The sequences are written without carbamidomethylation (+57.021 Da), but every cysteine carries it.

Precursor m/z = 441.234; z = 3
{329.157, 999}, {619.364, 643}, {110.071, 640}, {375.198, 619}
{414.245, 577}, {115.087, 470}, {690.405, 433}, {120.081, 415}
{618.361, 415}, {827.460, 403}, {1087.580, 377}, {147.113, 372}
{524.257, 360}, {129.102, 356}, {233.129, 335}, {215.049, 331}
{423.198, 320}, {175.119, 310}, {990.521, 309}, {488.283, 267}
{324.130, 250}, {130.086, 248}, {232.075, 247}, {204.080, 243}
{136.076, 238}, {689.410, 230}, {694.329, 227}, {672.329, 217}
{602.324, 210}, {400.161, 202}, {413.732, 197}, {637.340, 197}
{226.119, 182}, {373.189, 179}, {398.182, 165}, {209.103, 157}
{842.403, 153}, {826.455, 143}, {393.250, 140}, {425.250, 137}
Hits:
* GEHVPLSNIAER | firm, 99%
Modified residues: none
Calculated monoisotopic mass: 1320.6786 Da
Explained intensity: 22%
Bonds covered: 6 of 11
Residues the ladder does not order: G1-H3, P5-S7, A10-E11
Fragment matches:
m/z 110.071: immonium H
m/z 375.198: y3
m/z 423.198: b4
m/z 175.119: y1
m/z 488.283: y4
m/z 324.130: b3
m/z 672.329: y6-NH3
m/z 602.324: y5

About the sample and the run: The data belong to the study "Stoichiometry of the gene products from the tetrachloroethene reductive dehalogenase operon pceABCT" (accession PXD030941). Enzyme: trypsin. Note that the instrument was Orbitrap Exploris 480.